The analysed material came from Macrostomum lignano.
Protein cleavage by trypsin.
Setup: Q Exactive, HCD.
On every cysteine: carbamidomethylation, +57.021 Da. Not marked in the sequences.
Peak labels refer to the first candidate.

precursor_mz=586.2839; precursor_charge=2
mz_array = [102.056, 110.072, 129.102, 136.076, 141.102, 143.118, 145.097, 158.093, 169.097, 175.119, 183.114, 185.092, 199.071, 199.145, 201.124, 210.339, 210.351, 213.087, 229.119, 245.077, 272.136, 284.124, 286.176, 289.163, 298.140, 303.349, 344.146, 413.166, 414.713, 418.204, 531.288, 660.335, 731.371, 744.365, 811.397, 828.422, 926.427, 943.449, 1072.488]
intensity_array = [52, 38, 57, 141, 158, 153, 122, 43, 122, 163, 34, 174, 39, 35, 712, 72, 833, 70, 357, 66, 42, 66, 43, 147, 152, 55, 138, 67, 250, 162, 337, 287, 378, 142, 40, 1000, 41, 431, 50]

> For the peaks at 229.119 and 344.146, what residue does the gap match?
A difference of 115.027 is observed; it matches aspartate (D), residue mass 115.027.

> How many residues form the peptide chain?
Residues: 10.

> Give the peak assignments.
102.056: imm(E) | 141.102: internal-PA-28 | 158.093: y1-17 | 169.097: internal-PA | 175.119: y1 | 185.092: internal-DP-28 | 201.124: a2 | 213.087: internal-DP | 229.119: b2 | 245.077: internal-ED | 272.136: y2-17 | 284.124: internal-DPA | 289.163: y2 | 298.140: internal-PAE | 344.146: b3 | 413.166: internal-EDPA | 414.713: y7^2 | 418.204: y3 | 531.288: y4 | 660.335: y5 | 731.371: y6 | 811.397: y7-17 | 828.422: y7 | 926.427: y8-17 | 943.449: y8 | 1072.488: y9

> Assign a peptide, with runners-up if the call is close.
VEDPAEIENR (99%)

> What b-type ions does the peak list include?
b2 and b3.

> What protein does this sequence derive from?
SH3 domain-containing protein (BOX15_Mlig018154g1, A0A267GU25), residues 1783 to 1792 (other genes whose proteins hold it: 2).